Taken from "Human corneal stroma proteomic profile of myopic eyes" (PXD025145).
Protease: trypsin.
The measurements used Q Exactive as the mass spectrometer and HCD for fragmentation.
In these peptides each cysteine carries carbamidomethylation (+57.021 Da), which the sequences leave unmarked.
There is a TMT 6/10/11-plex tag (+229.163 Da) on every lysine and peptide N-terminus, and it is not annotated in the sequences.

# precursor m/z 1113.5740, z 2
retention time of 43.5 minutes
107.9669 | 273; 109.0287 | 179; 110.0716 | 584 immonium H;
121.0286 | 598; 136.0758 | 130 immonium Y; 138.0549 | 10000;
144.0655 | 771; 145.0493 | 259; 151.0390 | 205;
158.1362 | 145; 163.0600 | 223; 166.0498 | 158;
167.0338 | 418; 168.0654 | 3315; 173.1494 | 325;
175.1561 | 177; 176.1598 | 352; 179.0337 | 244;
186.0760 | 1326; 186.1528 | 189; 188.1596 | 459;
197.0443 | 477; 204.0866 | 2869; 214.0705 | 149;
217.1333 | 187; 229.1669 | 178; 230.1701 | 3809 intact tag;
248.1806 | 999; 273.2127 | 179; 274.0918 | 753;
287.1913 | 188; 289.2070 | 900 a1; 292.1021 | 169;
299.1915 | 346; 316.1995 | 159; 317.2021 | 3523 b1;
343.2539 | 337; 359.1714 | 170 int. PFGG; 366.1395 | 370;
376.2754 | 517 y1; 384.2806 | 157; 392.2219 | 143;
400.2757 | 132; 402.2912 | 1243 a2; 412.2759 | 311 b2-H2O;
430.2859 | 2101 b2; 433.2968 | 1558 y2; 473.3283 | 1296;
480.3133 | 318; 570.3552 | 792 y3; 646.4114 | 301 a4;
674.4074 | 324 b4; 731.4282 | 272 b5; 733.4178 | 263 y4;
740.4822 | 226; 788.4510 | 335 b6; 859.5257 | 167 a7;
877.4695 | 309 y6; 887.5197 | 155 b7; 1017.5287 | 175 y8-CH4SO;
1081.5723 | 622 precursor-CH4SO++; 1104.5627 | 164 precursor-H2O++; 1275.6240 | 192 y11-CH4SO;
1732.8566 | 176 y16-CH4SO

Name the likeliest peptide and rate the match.
SLPFGGVGNSGM[Oxidation]GSYHGK [secure]

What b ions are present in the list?
b1, b2, b4, b5, b6 and b7.

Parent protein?
Aldehyde dehydrogenase, dimeric NADP-preferring (ALDH3A1, P30838), residues 399 to 416.